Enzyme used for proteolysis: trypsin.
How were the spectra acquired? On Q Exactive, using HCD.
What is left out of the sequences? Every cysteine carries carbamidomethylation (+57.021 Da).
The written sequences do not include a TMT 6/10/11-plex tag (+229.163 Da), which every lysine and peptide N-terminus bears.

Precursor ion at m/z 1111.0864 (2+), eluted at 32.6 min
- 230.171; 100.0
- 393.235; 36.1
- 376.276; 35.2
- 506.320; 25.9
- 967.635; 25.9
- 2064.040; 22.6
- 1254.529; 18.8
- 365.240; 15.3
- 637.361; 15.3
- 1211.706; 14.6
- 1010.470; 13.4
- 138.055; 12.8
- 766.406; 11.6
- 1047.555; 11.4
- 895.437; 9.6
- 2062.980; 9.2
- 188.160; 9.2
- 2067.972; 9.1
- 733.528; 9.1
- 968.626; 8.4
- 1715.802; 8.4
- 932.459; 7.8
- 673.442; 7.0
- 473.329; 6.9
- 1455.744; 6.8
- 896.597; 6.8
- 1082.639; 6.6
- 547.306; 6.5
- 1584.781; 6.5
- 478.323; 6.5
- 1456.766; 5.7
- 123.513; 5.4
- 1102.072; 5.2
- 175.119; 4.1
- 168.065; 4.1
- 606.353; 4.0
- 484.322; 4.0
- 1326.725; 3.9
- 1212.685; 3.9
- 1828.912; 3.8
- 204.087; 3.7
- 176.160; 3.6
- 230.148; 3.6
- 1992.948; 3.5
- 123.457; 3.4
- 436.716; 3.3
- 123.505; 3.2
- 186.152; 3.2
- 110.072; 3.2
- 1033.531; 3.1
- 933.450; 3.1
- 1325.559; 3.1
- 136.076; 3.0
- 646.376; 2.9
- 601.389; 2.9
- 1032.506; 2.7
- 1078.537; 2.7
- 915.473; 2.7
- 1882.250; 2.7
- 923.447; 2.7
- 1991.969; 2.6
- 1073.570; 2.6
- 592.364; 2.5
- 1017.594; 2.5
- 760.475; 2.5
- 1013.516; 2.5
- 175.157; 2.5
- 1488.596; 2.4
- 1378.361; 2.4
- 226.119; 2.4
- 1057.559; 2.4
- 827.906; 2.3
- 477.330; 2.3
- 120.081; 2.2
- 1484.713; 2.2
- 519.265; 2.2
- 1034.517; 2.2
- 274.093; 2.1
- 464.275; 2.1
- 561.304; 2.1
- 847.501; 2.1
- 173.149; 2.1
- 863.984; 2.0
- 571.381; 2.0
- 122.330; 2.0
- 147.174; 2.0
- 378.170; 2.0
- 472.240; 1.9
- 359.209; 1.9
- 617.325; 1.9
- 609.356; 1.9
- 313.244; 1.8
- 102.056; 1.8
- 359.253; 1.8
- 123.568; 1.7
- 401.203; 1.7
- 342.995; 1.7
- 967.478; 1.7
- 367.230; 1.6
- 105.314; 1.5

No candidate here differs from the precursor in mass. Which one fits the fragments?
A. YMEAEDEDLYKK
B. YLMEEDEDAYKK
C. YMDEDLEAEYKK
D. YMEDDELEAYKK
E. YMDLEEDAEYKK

B
Matched ions (b and y): 7 for A, 17 for B, 7 for C, 9 for D and 10 for E.

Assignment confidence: very strong, 99%
Fragment assignments:
- 102.056: imm. E
- 136.076: imm. Y
- 230.171: cleaved tag
- 359.253: y1-NH3
- 365.240: a1
- 376.276: y1
- 393.235: b1
- 478.323: a2
- 506.320: b2
- 592.364: int(AYK)
- 606.353: y6++
- 609.356: a3
- 637.361: b3
- 733.528: y2
- 766.406: b4
- 895.437: b5
- 896.597: y3
- 923.447: b11++
- 967.635: y4
- 1010.470: b6
- 1102.072: prec-H2O++
- 1211.706: y6
- 1254.529: b8
- 1325.559: b9
- 1326.725: y7
- 1828.912: y11